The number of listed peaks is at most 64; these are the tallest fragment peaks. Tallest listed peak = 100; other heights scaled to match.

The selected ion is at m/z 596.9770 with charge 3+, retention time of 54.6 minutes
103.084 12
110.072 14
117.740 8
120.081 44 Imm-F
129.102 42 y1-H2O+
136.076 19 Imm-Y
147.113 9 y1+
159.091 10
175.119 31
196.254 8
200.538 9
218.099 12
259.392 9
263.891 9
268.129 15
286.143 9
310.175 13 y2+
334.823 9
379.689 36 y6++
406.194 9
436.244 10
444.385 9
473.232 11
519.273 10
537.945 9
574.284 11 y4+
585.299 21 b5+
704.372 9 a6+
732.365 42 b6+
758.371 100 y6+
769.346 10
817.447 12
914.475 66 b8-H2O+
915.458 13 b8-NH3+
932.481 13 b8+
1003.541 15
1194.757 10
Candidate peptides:
* ERGLEFLSVPSTYYK	very high, 99%
Molecular formula: C83H125N19O25
Mass error: -0.1 ppm
Bonds covered: 7 of 14
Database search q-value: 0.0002
Source protein: 4-hydroxyphenylpyruvate dioxygenase (HPD, P32754)
Measured neutral mass: 1787.909 Da
Stretches of unproven order: E1-E5, L7-S8, P10-S11, T12-Y13

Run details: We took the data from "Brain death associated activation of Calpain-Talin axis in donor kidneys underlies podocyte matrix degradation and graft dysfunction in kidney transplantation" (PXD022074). The sample analysed here came from Homo sapiens. Sample conditions: run type: fraction series; material: kidney cortex biopsy, pooled; fraction: gel slice 15. Digest: trypsin. The experiment used Q Exactive HF as its mass spectrometer.